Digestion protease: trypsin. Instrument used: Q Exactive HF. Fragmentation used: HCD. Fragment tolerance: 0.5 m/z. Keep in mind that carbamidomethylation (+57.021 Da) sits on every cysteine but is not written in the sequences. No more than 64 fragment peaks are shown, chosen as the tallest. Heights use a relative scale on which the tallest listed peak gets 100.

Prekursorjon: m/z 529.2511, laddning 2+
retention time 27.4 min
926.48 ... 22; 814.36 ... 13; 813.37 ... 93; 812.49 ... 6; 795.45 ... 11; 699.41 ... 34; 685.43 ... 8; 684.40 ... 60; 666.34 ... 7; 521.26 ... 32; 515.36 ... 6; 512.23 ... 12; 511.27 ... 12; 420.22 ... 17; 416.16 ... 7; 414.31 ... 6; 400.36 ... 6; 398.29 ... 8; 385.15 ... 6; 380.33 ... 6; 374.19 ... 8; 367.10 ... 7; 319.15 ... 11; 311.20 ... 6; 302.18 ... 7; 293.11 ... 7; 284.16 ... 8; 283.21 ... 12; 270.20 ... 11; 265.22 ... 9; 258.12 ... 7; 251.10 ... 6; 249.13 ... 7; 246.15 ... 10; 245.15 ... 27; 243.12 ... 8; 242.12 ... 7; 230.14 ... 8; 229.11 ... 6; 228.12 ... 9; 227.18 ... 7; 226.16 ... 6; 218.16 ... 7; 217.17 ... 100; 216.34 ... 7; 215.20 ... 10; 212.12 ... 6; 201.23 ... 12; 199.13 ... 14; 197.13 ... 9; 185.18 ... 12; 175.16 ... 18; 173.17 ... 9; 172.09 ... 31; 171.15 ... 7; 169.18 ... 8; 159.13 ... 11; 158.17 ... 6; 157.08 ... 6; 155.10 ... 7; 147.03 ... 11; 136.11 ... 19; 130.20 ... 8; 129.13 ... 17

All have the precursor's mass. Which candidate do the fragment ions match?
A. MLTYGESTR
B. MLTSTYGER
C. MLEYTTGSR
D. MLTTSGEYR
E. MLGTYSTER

(C)
Matched b and y ions stand at 5 for A, 4 for B, 9 for C, 4 for D and 6 for E.

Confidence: 99%
Fragment annotation: y_1 at 175.16 | y_3 at 319.15 | y_4 at 420.22 | y_5 at 521.26 | y_6 at 684.40 | y_7 at 813.37 | y_8 at 926.48 | b_2 at 245.15 | b_3 at 374.19 | y_1-H2O at 157.08 | y_3-NH3 at 302.18 | y_6-H2O at 666.34 | y_7-H2O at 795.45 | b_2-H2O at 227.18 | b_2-NH3 at 228.12 | a_2 at 217.17 | imm(Y) at 136.11 | y_6 M+1 at 685.43 | y_7 M+1 at 814.36